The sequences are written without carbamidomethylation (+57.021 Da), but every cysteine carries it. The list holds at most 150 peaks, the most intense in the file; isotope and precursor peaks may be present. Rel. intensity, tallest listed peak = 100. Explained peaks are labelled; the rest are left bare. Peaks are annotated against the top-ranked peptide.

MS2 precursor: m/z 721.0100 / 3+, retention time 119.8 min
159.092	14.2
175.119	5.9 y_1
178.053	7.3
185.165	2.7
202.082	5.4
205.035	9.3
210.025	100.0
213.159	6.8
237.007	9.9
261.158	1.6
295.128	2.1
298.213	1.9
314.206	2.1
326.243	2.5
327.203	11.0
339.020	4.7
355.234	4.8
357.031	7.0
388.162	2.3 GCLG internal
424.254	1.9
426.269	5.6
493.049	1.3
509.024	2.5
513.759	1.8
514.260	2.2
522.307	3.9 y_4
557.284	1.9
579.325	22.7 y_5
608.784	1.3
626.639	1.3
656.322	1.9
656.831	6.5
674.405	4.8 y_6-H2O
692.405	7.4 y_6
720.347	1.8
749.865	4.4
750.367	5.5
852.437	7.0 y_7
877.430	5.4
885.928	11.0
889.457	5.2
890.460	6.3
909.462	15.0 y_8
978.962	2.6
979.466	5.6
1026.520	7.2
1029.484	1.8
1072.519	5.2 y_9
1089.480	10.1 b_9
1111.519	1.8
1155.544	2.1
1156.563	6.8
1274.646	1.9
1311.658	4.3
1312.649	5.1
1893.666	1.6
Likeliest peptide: KLTNQMDEEYGCLGSLFR
Assignment confidence: 90%
Not ruled out: nothing close
Elemental formula: C92H145N25O31S2 | Error: +4.7 ppm | Backbone bonds with an ion: 7 of 17 | Protein match: Cytosolic purine 5'-nucleotidase (ntfc-1, Q95X21) | Position in protein: 397-414 | Protein's organism: Caenorhabditis elegans | Observed mass: 2160.008 Da | Order not shown by the fragments: K1-E9, S15-F17

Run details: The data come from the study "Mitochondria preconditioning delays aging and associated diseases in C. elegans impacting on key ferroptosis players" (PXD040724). The sample originates from Caenorhabditis elegans. About 4000 worms per sample lysed with a TissueLyser II, in-solution tryptic digestion, micro-SPE clean-up, LC-MS/MS on a Q Exactive. enzyme=trypsin. Mass spectrometer used: Q Exactive.